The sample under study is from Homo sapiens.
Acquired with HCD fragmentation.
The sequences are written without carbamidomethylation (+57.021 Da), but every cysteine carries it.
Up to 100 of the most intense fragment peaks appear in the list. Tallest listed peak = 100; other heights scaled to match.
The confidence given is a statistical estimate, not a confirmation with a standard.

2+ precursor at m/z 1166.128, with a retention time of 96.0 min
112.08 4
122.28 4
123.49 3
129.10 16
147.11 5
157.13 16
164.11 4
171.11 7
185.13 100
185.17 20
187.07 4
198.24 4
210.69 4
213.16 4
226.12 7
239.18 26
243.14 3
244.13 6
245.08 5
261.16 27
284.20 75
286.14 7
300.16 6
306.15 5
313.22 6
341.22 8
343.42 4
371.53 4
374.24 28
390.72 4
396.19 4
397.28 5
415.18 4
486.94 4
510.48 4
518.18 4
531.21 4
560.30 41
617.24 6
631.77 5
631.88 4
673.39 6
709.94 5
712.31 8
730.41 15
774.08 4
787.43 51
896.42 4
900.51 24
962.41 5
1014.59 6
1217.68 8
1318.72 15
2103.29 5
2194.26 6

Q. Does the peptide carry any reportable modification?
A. No, there is none to report.

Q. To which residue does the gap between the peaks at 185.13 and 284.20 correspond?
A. With a residue mass of 99.07, valine (V) matches the gap of 99.07.

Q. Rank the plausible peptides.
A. IAVIGDEDTVTGFLLGGIGELNK
Match confidence: secure, 99%

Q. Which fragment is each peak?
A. {"y1-18": 129.10, "y1": 147.11, "a2": 157.13, "internal AV": 171.11, "b2": 185.13, "internal VI-28": 185.17, "internal GE": 187.07, "internal VI": 213.16, "y2-18": 243.14, "y2-17": 244.13, "internal DE": 245.08, "y2": 261.16, "b3": 284.20, "internal IGD": 286.14, "internal IGE": 300.16, "internal TGF": 306.15, "internal AVIG": 341.22, "y3": 374.24, "b4": 397.28, "internal IGDE": 415.18, "y5": 560.30, "y6": 673.39, "y7": 730.41, "y8": 787.43, "b9-18": 896.42, "y9": 900.51, "y12": 1217.68, "y13": 1318.72}

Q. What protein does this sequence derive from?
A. V-type proton ATPase subunit F (ATP6V1F, Q16864), residues 8 to 30.

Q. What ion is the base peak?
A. mz=185.13; ion=b2; description=the first 2 residues (IA), charge 1+

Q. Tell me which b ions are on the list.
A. b2, b3 and b4.